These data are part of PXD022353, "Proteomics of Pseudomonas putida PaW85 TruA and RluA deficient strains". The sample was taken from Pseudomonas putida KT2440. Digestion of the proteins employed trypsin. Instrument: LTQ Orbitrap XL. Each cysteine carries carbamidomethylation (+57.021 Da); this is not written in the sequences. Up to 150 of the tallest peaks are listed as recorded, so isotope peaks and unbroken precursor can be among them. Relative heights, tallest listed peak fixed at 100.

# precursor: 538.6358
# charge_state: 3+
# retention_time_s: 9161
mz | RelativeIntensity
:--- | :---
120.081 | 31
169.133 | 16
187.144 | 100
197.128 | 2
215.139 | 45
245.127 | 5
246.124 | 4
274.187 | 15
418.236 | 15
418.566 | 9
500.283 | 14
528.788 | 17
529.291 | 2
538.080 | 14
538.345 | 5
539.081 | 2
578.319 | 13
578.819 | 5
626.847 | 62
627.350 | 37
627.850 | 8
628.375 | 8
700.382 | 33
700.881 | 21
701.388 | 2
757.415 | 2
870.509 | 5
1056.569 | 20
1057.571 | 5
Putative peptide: TLFPVGELEKPEVR (prob. 99%)
PTMs: none | Molecular formula: C74H120N18O22 | Calculated monoisotopic mass: 1612.8825 Da | Bonds covered: 9 of 13 | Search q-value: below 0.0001 | Protein: tRNA-specific 2-thiouridylase MnmA (mnmA, Q88FR9) | Position in protein: 171-184 | Protein's organism: Pseudomonas putida | Observed mass: 1612.886 Da
Fragment assignments: 187.144 -> a2, 626.847 -> y11²⁺, 215.139 -> b2, 627.350 -> y11²⁺ isotope, 700.382 -> y12²⁺, 120.081 -> imm(F), 700.881 -> y12²⁺ isotope, 1056.569 -> y9, 528.788 -> y9²⁺, 274.187 -> y2, 418.236 -> y11³⁺, 500.283 -> y4, 578.319 -> y10²⁺, 418.566 -> y11³⁺ isotope, 627.850 -> y11²⁺ 2nd isotope, 628.375 -> y5, 1057.571 -> y9 isotope, 578.819 -> y10²⁺ isotope, 245.127 -> int FP, 870.509 -> y7, 701.388 -> y12²⁺ 2nd isotope, 197.128 -> b2-H2O, 757.415 -> y6, 529.291 -> y9²⁺ isotope